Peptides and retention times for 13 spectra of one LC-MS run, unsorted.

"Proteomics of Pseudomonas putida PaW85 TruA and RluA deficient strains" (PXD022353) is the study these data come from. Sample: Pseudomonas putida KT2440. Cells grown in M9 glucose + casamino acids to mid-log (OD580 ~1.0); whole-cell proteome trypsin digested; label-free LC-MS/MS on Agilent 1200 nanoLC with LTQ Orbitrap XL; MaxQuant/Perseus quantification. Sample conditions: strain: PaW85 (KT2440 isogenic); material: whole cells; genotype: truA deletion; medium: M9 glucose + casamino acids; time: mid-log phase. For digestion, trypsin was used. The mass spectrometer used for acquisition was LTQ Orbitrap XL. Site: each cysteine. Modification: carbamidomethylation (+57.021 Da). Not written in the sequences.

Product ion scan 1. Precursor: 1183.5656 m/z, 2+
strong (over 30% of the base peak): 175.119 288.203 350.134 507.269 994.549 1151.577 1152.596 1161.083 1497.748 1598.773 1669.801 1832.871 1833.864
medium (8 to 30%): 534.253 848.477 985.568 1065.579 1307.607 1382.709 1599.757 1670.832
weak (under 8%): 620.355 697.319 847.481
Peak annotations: 175.119 y1, 350.134 b3, 507.269 y4, 534.253 b5, 620.355 y5, 697.319 b6, 847.481 y8, 994.549 y9, 1065.579 y10, 1152.596 y11, 1382.709 y13, 1497.748 y14, 1598.773 y15, 1669.801 y16, 1832.871 y17, 1833.864 y17 M+1
Best candidate: AYDLAYATDTESAFGGIIAFNR [very high, 99%]
Elution time: 258.4 minutes

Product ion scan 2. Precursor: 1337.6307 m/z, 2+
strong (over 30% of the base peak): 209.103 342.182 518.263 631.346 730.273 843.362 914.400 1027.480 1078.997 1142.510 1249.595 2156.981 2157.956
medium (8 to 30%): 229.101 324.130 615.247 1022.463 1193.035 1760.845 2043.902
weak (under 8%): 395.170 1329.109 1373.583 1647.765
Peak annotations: 209.103 b2, 229.101 internal-PM, 324.130 b3, 342.182 internal-LPM, 395.170 b4, 518.263 y5, 615.247 b6, 631.346 y6, 730.273 b7, 843.362 b8, 914.400 b9, 1022.463 b19++, 1027.480 b10, 1078.997 b20++, 1142.510 b11, 1193.035 b22++, 1249.595 b23++, 1329.109 parent-NH3++, 1373.583 b13, 1647.765 y15, 1760.845 y16, 2043.902 b19, 2156.981 b20
Best candidate: HADAGYDIAIDCAKEQGLDLPMITG [very high, 99%]
Elution time: 205.1 minutes

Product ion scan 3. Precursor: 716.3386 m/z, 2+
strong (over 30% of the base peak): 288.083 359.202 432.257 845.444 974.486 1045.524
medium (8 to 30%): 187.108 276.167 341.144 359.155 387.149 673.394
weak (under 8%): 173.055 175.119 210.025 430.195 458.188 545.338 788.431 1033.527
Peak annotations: 173.055 b2, 175.119 y1, 276.167 y2, 288.083 b3, 359.155 a4, 387.149 b4, 430.195 a5, 432.257 y4, 458.188 b5, 545.338 y5, 673.394 y6, 788.431 y7, 845.444 y8, 974.486 y9, 1045.524 y10
Best candidate: GDDVAEGDQIGVTR [very high, 99%]
Elution time: 77.1 minutes

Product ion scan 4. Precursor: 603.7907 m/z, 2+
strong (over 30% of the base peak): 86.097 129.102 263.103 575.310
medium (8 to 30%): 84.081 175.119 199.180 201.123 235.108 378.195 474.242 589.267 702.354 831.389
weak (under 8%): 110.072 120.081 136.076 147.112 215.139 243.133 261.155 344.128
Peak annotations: 86.097 imm(L/I), 120.081 imm(F), 175.119 y1, 215.139 internal-IE-CO, 235.108 a2, 243.133 internal-IE, 263.103 b2, 474.242 y4, 589.267 y5, 702.354 y6, 831.389 y7
Best candidate: DFIEIDGQNR [very high, 99%]
Elution time: 122.3 minutes

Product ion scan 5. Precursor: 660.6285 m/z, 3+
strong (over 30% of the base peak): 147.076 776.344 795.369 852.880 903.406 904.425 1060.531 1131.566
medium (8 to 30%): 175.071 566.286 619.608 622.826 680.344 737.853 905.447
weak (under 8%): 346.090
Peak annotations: 147.076 a2, 175.071 b2, 346.090 internal-DDD, 566.286 y9++, 622.826 y10++, 680.344 y11++, 737.853 y12++, 776.344 y5, 795.369 y13++, 852.880 y14++, 903.406 y15++, 1060.531 y8, 1131.566 y9
Best candidate: SSTDDDDLAGVKDWWNR [very high, 99%]
Elution time: 164.6 minutes

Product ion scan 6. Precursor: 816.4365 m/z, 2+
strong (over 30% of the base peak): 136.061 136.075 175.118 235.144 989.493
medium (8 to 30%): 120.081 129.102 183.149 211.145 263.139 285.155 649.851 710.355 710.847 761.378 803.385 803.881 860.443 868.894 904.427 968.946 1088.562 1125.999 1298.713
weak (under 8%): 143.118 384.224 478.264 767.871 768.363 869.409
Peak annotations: 136.075 imm(Y), 175.118 y1, 235.144 a2, 263.139 b2, 649.851 y11++, 761.378 y6, 860.443 y7, 989.493 y8, 1088.562 y9, 1298.713 y11
Best candidate: YVAPLVEVSEELQR [very high, 99%]
Elution time: 202.0 minutes

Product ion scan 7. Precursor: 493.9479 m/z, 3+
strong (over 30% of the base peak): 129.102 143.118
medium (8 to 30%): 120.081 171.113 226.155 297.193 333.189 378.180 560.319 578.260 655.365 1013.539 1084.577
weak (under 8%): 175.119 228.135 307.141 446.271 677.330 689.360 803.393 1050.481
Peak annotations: 143.118 a2, 171.113 b2, 175.119 y1, 226.155 internal-PK, 228.135 internal-IN, 297.193 internal-PKA, 333.189 y3, 446.271 y4, 560.319 y5, 655.365 y12++, 689.360 y6, 803.393 y7, 1013.539 y9, 1084.577 y10
Best candidate: AVPKAPINENISAR [very high, 99%]
Elution time: 79.1 minutes

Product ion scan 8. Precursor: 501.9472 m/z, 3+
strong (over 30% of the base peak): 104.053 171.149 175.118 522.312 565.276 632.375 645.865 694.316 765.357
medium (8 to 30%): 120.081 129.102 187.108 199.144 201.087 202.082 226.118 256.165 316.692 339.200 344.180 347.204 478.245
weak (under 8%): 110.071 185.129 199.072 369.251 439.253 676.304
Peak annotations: 104.053 imm(M), 171.149 a2, 175.118 y1, 185.129 internal-LA, 199.144 b2, 201.087 internal-AE, 256.165 b3, 347.204 y3, 369.251 b4, 478.245 y4, 565.276 y5, 676.304 y6-H2O, 694.316 y6, 765.357 y7
Best candidate: VVGLIGSLAESMTAR [very high, 99%]
Elution time: 206.6 minutes

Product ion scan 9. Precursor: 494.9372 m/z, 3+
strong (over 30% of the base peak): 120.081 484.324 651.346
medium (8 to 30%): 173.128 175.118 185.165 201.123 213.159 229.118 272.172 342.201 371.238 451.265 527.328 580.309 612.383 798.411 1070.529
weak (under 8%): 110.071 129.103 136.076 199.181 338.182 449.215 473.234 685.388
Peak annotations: 120.081 imm(F), 136.076 imm(Y), 173.128 internal-TV-CO, 175.118 y1, 185.165 a2, 201.123 internal-TV, 213.159 b2, 338.182 y2, 451.265 y3, 580.309 y4, 651.346 y5, 685.388 b7, 798.411 y6, 1070.529 y9
Best candidate: VLTVSNAFAEIYR [very high, 99%]
Probably mixed in: IDLIMASQQLVPR, charge 3, m/z 495.28; its peaks: 229.118 b2, 272.172 y2, 342.201 b3, 371.238 y3, 484.324 y4, 612.383 y5
Elution time: 192.5 minutes

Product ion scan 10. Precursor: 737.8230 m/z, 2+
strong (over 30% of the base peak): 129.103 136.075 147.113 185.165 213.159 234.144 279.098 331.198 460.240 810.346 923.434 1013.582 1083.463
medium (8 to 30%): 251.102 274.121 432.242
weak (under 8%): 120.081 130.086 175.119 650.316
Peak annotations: 129.103 y1-H2O, 130.086 y1-NH3, 136.075 imm(Y), 147.113 y1, 234.144 y2, 251.102 a2, 274.121 internal-IC, 279.098 b2, 331.198 y3, 432.242 y4, 650.316 y6, 810.346 y7, 923.434 y8, 1083.463 y9
Best candidate: YDICICSMTPSK [high, 85%]; alternatively YDLCICSMTPSK [very low, 10%]
Elution time: 135.9 minutes

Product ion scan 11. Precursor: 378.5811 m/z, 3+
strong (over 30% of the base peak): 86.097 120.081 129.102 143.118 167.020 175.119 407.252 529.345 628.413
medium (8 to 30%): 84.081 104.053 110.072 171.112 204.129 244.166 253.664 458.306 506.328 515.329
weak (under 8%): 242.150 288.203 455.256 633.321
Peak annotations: 86.097 imm(L/I), 110.072 imm(H), 143.118 internal-VA-CO, 171.112 internal-VA, 175.119 y1, 204.129 b3++, 242.150 internal-VAA, 253.664 b4++, 288.203 y2, 407.252 b3, 458.306 y4, 529.345 y5, 628.413 y6
Best candidate: RIHVVAAVIR [very high, 99%]
Elution time: 70.5 minutes

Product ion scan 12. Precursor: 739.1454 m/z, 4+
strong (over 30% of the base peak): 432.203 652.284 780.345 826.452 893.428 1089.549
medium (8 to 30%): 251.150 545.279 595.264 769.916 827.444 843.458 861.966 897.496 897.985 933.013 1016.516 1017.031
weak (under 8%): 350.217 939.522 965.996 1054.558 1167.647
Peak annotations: 251.150 b2, 350.217 b3, 432.203 y3, 545.279 y9++, 595.264 y4, 652.284 y5, 769.916 b13++, 780.345 y6, 826.452 b7, 861.966 b15++, 893.428 y7, 897.496 b16++, 933.013 b17++, 939.522 b8, 1054.558 b9, 1089.549 y9, 1167.647 b10
Best candidate: LHVETFVLDLKQDLAAAPVLQGYPCR [very high, 99%]
Elution time: 237.6 minutes

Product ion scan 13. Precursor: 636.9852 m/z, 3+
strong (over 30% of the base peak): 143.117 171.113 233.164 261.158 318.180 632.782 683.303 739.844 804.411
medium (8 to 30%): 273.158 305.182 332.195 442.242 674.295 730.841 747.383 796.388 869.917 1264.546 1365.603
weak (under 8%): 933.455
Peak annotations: 143.117 a2, 171.113 b2, 233.164 internal-FL-CO, 261.158 internal-FL, 305.182 y3, 318.180 b3, 332.195 internal-AFL, 442.242 y4, 632.782 y12++, 674.295 y13-H2O++, 683.303 y13++, 730.841 y14-H2O++, 739.844 y14++, 747.383 y7, 796.388 y15++, 804.411 y8, 869.917 y16++, 933.455 y9, 1264.546 y12, 1365.603 y13
Best candidate: VAFLITSDEEGPAHHGTK [very high, 99%]
Elution time: 101.9 minutes